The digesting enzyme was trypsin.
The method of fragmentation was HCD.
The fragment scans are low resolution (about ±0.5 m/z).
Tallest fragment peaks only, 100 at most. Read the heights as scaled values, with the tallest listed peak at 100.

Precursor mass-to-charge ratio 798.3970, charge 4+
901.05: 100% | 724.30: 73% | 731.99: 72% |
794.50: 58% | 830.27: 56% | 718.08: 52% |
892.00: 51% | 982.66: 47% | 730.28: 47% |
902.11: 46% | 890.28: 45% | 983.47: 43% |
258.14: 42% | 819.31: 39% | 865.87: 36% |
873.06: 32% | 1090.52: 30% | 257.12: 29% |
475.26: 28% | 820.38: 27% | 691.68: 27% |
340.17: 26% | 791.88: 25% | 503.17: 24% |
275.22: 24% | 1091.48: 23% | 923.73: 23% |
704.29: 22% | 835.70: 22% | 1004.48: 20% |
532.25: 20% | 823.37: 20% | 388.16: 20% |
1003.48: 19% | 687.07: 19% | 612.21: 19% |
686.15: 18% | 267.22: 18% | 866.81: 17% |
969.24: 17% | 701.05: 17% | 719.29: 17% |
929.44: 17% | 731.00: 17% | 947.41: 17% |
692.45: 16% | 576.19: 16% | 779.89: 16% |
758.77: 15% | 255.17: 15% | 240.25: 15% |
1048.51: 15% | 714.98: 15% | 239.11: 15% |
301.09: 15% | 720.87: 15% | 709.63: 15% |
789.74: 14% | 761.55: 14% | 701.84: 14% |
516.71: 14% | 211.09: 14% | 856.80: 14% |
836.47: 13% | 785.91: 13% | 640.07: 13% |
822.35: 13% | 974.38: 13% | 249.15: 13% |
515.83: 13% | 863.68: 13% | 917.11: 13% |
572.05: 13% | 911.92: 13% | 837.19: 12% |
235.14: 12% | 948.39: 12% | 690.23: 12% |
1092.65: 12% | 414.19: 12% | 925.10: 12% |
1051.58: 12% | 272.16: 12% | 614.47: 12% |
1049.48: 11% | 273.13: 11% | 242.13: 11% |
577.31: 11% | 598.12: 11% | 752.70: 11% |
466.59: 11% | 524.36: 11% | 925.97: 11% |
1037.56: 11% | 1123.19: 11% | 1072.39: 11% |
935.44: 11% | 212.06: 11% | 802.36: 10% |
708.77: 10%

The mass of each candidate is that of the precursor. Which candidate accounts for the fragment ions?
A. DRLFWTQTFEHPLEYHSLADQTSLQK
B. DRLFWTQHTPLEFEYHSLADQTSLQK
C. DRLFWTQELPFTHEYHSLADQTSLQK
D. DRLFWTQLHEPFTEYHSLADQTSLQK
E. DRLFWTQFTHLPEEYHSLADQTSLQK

A. In terms of matched b and y ions, the counts are 30 for A, 21 for B, 21 for C, 23 for D and 24 for E.

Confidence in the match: 0.99
Peak assignments: b2 at 272.16, y2 at 275.22, y3 at 388.16, y4 at 475.26, b4 at 532.25, y5 at 576.19, y6 at 704.29, b5 at 718.08, b17^3 at 730.28, b12^2 at 779.89, y7 or b6 at 819.31, y15^2 at 865.87, y8 at 890.28, b14-H2O^2 at 892.00, b14^2 at 901.05, b7 at 947.41, b7+i at 948.39, b15^2 at 982.66, y9 at 1003.48, b8 at 1048.51, b8+i at 1049.48, y10 at 1090.52, y10+i at 1091.48